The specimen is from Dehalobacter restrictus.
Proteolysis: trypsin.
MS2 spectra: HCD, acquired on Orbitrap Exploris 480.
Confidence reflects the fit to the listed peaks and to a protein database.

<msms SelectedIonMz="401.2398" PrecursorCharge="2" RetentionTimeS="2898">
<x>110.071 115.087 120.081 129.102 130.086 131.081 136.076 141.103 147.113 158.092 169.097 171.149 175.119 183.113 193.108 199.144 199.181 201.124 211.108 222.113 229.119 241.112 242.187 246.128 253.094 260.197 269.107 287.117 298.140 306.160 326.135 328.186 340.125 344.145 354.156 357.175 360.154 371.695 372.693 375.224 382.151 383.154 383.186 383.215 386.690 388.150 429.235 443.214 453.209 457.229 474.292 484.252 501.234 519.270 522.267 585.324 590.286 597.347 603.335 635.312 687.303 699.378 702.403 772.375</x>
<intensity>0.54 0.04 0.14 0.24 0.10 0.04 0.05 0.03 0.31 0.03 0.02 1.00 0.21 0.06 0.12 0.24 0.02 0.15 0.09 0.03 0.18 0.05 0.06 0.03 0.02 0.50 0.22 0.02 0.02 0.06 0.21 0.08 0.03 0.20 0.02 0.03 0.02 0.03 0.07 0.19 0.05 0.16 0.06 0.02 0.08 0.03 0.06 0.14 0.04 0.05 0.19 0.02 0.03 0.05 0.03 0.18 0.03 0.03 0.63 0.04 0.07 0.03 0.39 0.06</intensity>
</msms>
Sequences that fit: {"VVEVDLK": "99%"}
Molecular formula: C36H64N8O12 | Theoretical neutral mass: 800.4644 Da | Error: +0.8 ppm | Matched intensity: 64% | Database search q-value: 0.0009 | Species: Dehalobacter restrictus | Precursor neutral mass: 800.465 Da | Order not shown by the fragments: none
Annotation:
y1-H2O 129.102
y1-NH3 130.086
y1 147.113
a2 171.149
b2 199.144
VE-CO internal 201.124
VE-H2O internal 211.108
VE internal 229.119
y2-H2O 242.187
y2 260.197
EVD-H2O internal 326.135
b3 328.186
EVD internal 344.145
y3 375.224
VEVD internal 443.214
EVDL internal 457.229
y4 474.292
y5-H2O 585.324
y5 603.335
y6 702.403